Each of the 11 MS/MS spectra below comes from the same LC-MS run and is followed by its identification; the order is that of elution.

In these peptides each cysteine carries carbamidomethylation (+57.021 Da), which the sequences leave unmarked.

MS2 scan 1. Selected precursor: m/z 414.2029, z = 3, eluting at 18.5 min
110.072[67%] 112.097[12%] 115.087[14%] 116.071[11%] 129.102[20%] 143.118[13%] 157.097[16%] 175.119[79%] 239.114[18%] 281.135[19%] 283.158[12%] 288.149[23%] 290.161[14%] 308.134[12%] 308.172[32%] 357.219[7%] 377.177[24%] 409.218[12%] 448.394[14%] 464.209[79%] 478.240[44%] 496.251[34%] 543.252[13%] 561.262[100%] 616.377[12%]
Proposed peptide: AVHTSPSPSSDR (confidence 0.99)
Bond coverage: 7 of 11 | Neutral mass: 1239.587 Da | Cleavage: one end was not made by the enzyme | Residues the ladder does not order: A1-H3, P6-S7, S10-D11
Peaks accounted for: y1 175.119 | y3 377.177 | y4 464.209 | y5 561.262 | y5^2+ 281.135 | b3 308.172 | b4 409.218 | b5 496.251 | y5-H2O 543.252 | b3-H2O 290.161 | b5-H2O 478.240 | b6-H2O^2+ 288.149 | a2 143.118 | internal HT 239.114 | imm H 110.072

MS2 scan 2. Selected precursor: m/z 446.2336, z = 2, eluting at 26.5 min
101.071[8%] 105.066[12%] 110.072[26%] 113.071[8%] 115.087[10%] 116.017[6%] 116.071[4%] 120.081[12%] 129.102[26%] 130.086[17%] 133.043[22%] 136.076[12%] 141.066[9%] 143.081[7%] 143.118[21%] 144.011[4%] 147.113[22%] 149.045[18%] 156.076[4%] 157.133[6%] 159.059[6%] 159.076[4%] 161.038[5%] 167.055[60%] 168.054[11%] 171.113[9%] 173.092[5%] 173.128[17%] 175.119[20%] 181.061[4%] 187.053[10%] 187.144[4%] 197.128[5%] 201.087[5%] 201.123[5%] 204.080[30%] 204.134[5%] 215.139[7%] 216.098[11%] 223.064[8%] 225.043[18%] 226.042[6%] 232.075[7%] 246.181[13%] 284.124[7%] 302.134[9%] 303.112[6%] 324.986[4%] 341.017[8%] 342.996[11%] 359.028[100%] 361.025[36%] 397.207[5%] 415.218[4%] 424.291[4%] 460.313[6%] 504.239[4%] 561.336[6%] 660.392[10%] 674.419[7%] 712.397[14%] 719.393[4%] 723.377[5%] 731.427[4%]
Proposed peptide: CAAETLVK (confidence 0.90)
Bond coverage: 6 of 7 | Species: Synechococcus elongatus | Neutral mass: 890.453 Da | Cleavage: one end was not made by the enzyme | Residues the ladder does not order: T5-L6
Peaks accounted for: y1 147.113 | y2 246.181 | y4 460.313 | y6 660.392 | y7 731.427 | b2 232.075 | b3 303.112 | y1-H2O 129.102 | y1-NH3 130.086 | a1 133.043 | a2 204.080

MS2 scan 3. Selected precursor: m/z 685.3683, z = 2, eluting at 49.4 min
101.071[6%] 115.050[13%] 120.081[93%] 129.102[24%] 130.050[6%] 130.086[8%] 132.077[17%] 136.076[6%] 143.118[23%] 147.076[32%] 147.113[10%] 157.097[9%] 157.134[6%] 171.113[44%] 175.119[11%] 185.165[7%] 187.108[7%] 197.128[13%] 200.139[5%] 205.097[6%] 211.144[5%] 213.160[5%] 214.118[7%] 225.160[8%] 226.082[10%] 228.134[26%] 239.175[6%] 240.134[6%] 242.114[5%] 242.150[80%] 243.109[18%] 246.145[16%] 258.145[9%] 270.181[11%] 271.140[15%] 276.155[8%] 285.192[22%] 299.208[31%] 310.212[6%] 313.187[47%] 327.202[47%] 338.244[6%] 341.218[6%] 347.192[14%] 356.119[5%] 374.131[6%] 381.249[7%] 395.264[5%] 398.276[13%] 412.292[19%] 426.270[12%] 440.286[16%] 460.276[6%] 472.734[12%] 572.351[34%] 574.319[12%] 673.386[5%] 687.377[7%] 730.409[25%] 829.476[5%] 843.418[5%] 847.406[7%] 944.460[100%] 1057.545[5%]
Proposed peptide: GLAAIPCDGVGLAR (confidence 0.99)
Bond coverage: 8 of 13 | Neutral mass: 1368.722 Da | Cleavage: one end was not made by the enzyme | Residues the ladder does not order: G1-L2, G9-A13
Peaks accounted for: y1 175.119 | y6 572.351 | y7 687.377 | y8 847.406 | y9 944.460 | y9^2+ 472.734 | y10 1057.545 | b2 171.113 | b3 242.150 | b4 313.187 | b5 426.270 | a2 143.118 | a4 285.192 | a5 398.276 | internal GVG 214.118 | internal VGL 270.181 | internal GVGL 327.202 | internal VGLA 341.218

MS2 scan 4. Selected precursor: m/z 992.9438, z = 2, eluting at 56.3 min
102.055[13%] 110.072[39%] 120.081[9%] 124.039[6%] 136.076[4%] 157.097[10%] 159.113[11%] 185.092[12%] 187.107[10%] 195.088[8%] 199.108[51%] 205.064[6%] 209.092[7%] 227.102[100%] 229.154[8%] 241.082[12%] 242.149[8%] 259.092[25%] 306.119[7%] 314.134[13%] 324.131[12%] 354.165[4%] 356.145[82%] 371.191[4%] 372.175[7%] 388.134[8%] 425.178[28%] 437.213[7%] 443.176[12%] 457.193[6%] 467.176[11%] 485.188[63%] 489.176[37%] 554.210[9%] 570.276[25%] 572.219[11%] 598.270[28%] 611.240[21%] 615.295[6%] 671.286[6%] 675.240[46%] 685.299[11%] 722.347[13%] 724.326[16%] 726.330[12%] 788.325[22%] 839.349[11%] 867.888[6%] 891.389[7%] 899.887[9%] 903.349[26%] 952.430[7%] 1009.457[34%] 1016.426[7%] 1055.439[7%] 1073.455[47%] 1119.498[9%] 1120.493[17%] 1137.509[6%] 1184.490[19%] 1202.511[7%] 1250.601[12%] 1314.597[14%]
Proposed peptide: VSPEEELQGLDIGEHGM(ox)E (confidence 0.90)
Bond coverage: 8 of 17 | Neutral mass: 1983.873 Da | Cleavage: one end was not made by the enzyme | Residues the ladder does not order: V1-S2, P3-E6, L7-Q8, G13-E14, H15-E18
Peaks accounted for: y4 489.176 | y6 675.240 | y7 788.325 | y8 903.349 | y9 1016.426 | y10 1073.455 | y12 1314.597 | y16^2+ 899.887 | b2 187.107 | b6 671.286 | y4-CH4SO 425.178 | y6-CH4SO 611.240 | y7-CH4SO 724.326 | y8-CH4SO 839.349 | y10-CH4SO 1009.457 | y10-H2O 1055.439 | y11-CH4SO 1137.509 | y11-NH3 1184.490 | y12-CH4SO 1250.601 | y16-CH4SO^2+ 867.888 | b9-NH3 952.430 | a2 159.113 | internal GEH-H2O 306.119 | internal SPE 314.134 | internal GEH 324.131 | internal EEL-H2O 354.165 | internal PEE 356.145 | internal ELQ 371.191 | internal EEL 372.175 | internal EEE 388.134 | internal IGEH 437.213 | internal SPEE 443.176 | internal PEEE 485.188 | internal PEEEL 598.270 | internal PEEELQ 726.330 | imm E 102.055 | imm H 110.072

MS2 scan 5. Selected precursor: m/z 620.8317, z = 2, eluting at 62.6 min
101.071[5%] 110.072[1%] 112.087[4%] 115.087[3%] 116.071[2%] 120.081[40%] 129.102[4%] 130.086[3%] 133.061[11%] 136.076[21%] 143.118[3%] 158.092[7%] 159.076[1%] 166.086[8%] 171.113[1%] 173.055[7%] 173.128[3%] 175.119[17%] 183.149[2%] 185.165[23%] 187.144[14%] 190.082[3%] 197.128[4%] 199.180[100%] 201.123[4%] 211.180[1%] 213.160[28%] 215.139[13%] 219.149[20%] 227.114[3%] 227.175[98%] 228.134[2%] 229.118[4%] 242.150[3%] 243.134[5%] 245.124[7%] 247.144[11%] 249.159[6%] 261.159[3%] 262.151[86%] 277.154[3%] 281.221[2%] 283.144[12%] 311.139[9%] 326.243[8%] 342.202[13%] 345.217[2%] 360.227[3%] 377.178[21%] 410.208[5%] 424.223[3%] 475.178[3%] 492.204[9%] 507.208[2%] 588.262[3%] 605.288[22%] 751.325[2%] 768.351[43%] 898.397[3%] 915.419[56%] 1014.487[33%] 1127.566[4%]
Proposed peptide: LLVFYLDDSR (confidence 0.99)
Bond coverage: 9 of 9 | Neutral mass: 1239.649 Da | Cleavage: one end was not made by the enzyme | Residues the ladder does not order: none
Peaks accounted for: y1 175.119 | y2 262.151 | y3 377.178 | y4 492.204 | y5 605.288 | y6 768.351 | y7 915.419 | y8 1014.487 | y9 1127.566 | b2 227.175 | b3 326.243 | y1-NH3 158.092 | y2-NH3 245.124 | y4-NH3 475.178 | y5-NH3 588.262 | y6-NH3 751.325 | y7-NH3 898.397 | a2 199.180 | internal LV-CO 185.165 | internal LD-CO 201.123 | internal LV 213.160 | internal VF-CO 219.149 | internal LD 229.118 | internal VF 247.144 | internal YL-CO 249.159 | internal YL 277.154 | internal FY-CO 283.144 | internal FY 311.139 | internal LVF 360.227 | internal VFY 410.208 | internal FYL 424.223 | internal YLDD 507.208 | imm R-NH3 112.087 | imm F 120.081 | imm Y 136.076

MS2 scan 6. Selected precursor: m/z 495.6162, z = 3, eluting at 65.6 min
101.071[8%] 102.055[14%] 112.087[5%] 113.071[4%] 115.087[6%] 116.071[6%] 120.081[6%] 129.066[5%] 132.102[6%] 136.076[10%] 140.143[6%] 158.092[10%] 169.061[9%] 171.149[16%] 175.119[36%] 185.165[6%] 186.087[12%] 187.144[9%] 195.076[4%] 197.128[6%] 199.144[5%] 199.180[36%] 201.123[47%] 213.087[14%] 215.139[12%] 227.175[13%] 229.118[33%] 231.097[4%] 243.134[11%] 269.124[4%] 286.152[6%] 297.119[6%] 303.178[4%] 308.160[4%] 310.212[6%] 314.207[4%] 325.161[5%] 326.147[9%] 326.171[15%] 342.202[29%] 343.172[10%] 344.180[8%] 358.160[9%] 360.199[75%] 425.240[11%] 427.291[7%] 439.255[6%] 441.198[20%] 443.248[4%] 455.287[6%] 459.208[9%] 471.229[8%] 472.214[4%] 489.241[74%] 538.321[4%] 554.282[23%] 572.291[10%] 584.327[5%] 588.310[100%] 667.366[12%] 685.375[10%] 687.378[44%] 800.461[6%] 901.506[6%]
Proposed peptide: LIDLETLVVEGQR (confidence 0.99)
Bond coverage: 11 of 12 | Neutral mass: 1483.827 Da | Cleavage: one end was not made by the enzyme | Residues the ladder does not order: none
Peaks accounted for: y1 175.119 | y2 303.178 | y3 360.199 | y4 489.241 | y5 588.310 | y6 687.378 | y7 800.461 | y8 901.506 | b2 227.175 | b3 342.202 | b4 455.287 | b5 584.327 | b6 685.375 | y1-NH3 158.092 | y2-NH3 286.152 | y3-NH3 343.172 | y4-H2O 471.229 | y4-NH3 472.214 | b6-H2O 667.366 | a2 199.180 | a3 314.207 | a4 427.291 | internal VV-CO 171.149 | internal GQ 186.087 | internal TL-CO 187.144 | internal TL-H2O 197.128 | internal VV 199.144 | internal ID-CO 201.123 | internal ET-H2O 213.087 | internal TL 215.139 | internal ID 229.118 | internal ET 231.097 | internal LE 243.134 | internal LET-H2O 326.171 | internal LET 344.180 | internal DLE 358.160 | internal ETLV 443.248 | internal DLET 459.208 | imm Q 101.071 | imm E 102.055 | imm R-NH3 112.087

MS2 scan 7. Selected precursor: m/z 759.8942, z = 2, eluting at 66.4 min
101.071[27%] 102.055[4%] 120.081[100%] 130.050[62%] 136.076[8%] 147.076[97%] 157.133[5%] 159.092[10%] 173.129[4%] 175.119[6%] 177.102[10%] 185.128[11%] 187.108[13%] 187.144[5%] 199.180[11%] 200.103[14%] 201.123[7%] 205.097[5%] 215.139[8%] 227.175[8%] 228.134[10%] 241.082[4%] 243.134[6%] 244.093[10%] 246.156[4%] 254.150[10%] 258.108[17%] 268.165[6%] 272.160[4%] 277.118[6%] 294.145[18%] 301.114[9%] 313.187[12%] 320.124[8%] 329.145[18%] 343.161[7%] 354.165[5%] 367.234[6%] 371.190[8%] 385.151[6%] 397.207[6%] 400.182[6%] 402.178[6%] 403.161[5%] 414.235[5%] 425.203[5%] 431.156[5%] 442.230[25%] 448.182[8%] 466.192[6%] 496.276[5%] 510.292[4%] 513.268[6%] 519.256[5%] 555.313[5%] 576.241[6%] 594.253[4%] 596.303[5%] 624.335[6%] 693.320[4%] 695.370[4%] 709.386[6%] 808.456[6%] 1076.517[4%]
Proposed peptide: IAQEIATVVQDGFQ (confidence 0.99)
Bond coverage: 9 of 13 | Species: Synechococcus elongatus | Neutral mass: 1517.774 Da | Cleavage: one end was not made by the enzyme | Residues the ladder does not order: I1-A2, A6-V8, D11-G12
Peaks accounted for: y1 147.076 | y2 294.145 | y4 466.192 | y5 594.253 | y6 693.320 | b2 185.128 | b3 313.187 | b4 442.230 | b5 555.313 | y1-NH3 130.050 | y2-NH3 277.118 | y4-H2O 448.182 | y5-H2O 576.241 | b4-NH3 425.203 | b7-H2O 709.386 | b8-H2O 808.456 | a2 157.133 | a4 414.235 | internal TV-CO 173.129 | internal GF-CO 177.102 | internal AQ 200.103 | internal TV 201.123 | internal GF 205.097 | internal EI-CO 215.139 | internal VQ 228.134 | internal EI 243.134 | internal QD 244.093 | internal ATV-H2O 254.150 | internal QE 258.108 | internal ATV 272.160 | internal QDG 301.114 | internal DGF 320.124 | internal AQE 329.145 | internal VQD 343.161 | internal QEI 371.190 | internal VQDG 400.182 | imm Q 101.071 | imm E 102.055 | imm F 120.081

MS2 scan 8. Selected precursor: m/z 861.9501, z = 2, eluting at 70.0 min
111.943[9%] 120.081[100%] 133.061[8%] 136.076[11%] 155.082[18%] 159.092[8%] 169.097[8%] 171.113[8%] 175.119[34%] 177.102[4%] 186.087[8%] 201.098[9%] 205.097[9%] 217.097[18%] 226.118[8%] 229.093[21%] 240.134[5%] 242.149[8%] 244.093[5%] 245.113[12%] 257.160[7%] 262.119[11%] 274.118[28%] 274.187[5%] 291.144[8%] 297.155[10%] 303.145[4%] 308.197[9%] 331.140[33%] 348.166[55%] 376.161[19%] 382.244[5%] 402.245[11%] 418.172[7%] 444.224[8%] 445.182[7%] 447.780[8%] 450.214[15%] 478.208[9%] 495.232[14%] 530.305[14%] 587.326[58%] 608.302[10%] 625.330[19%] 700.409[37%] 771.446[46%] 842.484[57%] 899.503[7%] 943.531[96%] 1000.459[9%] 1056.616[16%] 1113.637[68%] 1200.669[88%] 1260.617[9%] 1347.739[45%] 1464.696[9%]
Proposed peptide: GGGGFFSGLTAALGGAGAVR (confidence 0.99)
Bond coverage: 14 of 19 | Species: Synechococcus sp. | Neutral mass: 1721.886 Da | Cleavage: one end was not made by the enzyme | Residues the ladder does not order: G15-A16, G17-A18
Peaks accounted for: y1 175.119 | y2 274.187 | y4 402.245 | y6 530.305 | y7 587.326 | y8 700.409 | y9 771.446 | y10 842.484 | y11 943.531 | y12 1056.616 | y13 1113.637 | y14 1200.669 | y15 1347.739 | b4 229.093 | b5 376.161 | y2-NH3 257.160 | a4 201.098 | a5 348.166 | internal GL 171.113 | internal GF-CO 177.102 | internal GGA 186.087 | internal GF 205.097 | internal ALG 242.149 | internal GGF 262.119 | imm F 120.081

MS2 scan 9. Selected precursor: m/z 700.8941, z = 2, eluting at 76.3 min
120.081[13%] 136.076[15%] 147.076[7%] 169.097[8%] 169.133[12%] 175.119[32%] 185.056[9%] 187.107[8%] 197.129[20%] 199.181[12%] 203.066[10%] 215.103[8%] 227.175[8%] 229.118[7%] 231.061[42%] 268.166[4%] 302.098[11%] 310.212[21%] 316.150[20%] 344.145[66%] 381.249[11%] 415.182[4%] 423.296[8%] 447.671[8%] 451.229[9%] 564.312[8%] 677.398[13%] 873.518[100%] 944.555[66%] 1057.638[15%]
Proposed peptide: DDLIAPVLIFER (confidence 0.99)
Bond coverage: 8 of 11 | Neutral mass: 1399.774 Da | Cleavage: one end was not made by the enzyme | Residues the ladder does not order: P6-V7, F10-E11
Peaks accounted for: y1 175.119 | y3 451.229 | y4 564.312 | y5 677.398 | y7 873.518 | y8 944.555 | y9 1057.638 | b2 231.061 | b3 344.145 | a2 203.066 | a3 316.150 | internal AP 169.097 | internal PV-CO 169.133 | internal PV 197.129 | internal LI-CO 199.181 | internal LI 227.175 | internal DL 229.118 | internal APV 268.166 | internal PVL 310.212 | internal IAPV 381.249 | internal PVLI 423.296 | imm F 120.081

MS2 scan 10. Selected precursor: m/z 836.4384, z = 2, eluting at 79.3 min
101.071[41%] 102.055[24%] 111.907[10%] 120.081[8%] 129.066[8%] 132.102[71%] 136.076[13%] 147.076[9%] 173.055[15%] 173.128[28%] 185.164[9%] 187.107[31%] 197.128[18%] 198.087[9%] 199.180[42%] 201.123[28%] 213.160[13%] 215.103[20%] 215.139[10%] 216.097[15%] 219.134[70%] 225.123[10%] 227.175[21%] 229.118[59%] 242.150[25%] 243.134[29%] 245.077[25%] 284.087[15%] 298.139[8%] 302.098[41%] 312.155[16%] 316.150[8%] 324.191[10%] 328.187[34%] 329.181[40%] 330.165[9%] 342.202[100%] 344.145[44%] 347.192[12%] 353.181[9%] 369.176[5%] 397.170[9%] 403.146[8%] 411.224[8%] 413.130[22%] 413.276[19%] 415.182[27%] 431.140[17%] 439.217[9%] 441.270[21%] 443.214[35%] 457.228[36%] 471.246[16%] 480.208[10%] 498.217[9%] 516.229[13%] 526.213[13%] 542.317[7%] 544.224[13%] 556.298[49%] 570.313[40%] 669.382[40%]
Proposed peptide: ILDVEVIEGDELQSL (confidence 0.99)
Bond coverage: 8 of 14 | Neutral mass: 1670.862 Da | Cleavage: one end was not made by the enzyme | Residues the ladder does not order: I7-L12
Peaks accounted for: y1 132.102 | y2 219.134 | y3 347.192 | b2 227.175 | b3 342.202 | b4 441.270 | b5 570.313 | b6 669.382 | y2-H2O 201.123 | y3-H2O 329.181 | y3-NH3 330.165 | b3-H2O 324.191 | a2 199.180 | a4 413.276 | a5 542.317 | internal EGD-H2O 284.087 | internal EGD 302.098 | internal LDV 328.187 | internal DVE 344.145 | internal IEGD 415.182 | internal EGDE 431.140 | internal DVEV 443.214 | internal LDVE 457.228 | internal EVIE 471.246 | imm Q 101.071 | imm E 102.055

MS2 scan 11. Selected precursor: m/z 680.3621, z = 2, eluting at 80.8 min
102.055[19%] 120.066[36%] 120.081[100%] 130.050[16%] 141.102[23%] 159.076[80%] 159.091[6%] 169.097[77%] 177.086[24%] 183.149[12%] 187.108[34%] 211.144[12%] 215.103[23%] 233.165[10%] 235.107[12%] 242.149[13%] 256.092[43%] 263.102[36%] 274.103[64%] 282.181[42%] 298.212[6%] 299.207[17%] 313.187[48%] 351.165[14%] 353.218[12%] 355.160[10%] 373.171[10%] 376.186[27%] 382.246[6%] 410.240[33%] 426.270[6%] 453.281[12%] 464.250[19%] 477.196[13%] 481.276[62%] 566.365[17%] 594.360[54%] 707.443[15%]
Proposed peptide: PALQALIFDVDGT (confidence 0.99)
Bond coverage: 8 of 12 | Species: Synechococcus elongatus | Neutral mass: 1358.710 Da | Cleavage: one end was not made by the enzyme | Residues the ladder does not order: P1-A2, F8-D11
Peaks accounted for: y1 120.066 | y2 177.086 | b2 169.097 | b3 282.181 | b4 410.240 | b5 481.276 | b6 594.360 | b7 707.443 | y1-H2O 102.055 | y2-H2O 159.076 | y3-H2O 274.103 | y4-H2O 373.171 | b5-NH3 464.250 | a2 141.102 | a4 382.246 | a5 453.281 | a6 566.365 | internal DV-CO 187.108 | internal DV 215.103 | internal FD-CO 235.107 | internal LQ 242.149 | internal FD 263.102 | internal ALI 298.212 | internal ALQ 313.187 | internal IFD 376.186 | internal LQAL 426.270 | internal FDVD 477.196 | imm F 120.081

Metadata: Sample: Synechococcus elongatus PCC 7942 = FACHB-805. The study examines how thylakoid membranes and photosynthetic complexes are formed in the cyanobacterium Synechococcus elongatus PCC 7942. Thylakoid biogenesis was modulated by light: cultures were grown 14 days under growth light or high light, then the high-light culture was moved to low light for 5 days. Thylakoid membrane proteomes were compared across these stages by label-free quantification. Sample details: strain: PCC 7942; material: isolated thylakoid membranes; genotype: wild type; medium: BG11; treatment: growth light (40 µmol photons m-2 s-1); time: 14 days. Enzyme used for proteolysis: trypsin. Recorded on Q Exactive.